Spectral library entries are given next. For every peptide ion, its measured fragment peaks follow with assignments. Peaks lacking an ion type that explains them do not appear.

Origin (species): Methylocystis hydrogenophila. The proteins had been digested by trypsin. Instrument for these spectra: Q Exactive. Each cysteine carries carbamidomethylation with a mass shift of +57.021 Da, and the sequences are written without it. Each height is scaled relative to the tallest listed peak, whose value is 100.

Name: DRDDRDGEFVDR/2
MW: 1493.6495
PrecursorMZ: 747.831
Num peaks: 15
120.081 7 imm F
175.119 80 y1
387.161 20 b3
640.279 7 b5-18
658.290 23 b5
681.813 9 y11-17^2
690.319 10 y11^2
704.336 10 y6-18
722.348 27 y6
738.827 100 precursor-18^2
773.321 8 b6
819.361 10 y7-18
837.375 33 y7
1302.533 9 b11-18
1320.536 12 b11
Match confidence: secure, 99%

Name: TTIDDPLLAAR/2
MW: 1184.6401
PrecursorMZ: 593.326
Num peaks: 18
86.097 97 imm L/I
175.108 39 a2
175.120 11 y1
185.092 18 b2-18
187.144 14 int(TI-28)
201.124 5 int(ID-28)
203.103 42 b2
215.139 5 int(TI)
229.118 9 int(ID)
246.156 5 y2
298.176 14 b3-18
317.193 12 y3
320.711 5 y6^2
430.277 6 y4
640.414 100 y6
755.442 29 y7
870.467 66 y8
983.551 43 y9
Match confidence: secure, 99%